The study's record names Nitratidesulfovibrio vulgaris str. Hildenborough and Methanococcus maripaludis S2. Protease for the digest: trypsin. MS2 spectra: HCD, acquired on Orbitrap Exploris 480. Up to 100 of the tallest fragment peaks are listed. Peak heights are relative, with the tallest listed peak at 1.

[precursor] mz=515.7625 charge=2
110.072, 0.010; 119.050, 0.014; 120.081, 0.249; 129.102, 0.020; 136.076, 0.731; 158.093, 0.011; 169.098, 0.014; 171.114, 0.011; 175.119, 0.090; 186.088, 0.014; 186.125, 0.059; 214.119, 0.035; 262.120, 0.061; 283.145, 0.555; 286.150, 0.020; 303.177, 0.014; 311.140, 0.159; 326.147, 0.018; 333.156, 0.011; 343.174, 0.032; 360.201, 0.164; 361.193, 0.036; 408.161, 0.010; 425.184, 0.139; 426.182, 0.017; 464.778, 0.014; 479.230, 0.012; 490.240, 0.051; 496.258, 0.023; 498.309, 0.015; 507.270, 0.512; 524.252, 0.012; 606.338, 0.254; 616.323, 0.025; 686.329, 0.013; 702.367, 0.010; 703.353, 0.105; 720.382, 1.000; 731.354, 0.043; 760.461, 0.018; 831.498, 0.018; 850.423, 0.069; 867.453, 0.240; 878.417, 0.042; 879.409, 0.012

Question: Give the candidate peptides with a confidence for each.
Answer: YFNVFGQR (confident)

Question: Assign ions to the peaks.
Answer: 120.081 imm(F), 136.076 imm(Y), 158.093 y1-17, 175.119 y1, 186.088 int(GQ), 186.125 int(NV-28), 214.119 int(NV), 262.120 int(FN), 283.145 a2, 286.150 y2-17, 303.177 y2, 311.140 b2, 333.156 int(FGQ), 343.174 y3-17, 360.201 y3, 408.161 b3-17, 425.184 b3, 490.240 y4-17, 496.258 a4, 507.270 y4, 524.252 b4, 606.338 y5, 703.353 y6-17, 720.382 y6, 850.423 y7-17, 867.453 y7

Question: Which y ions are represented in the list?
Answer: y1, y2, y3, y4, y5, y6 and y7.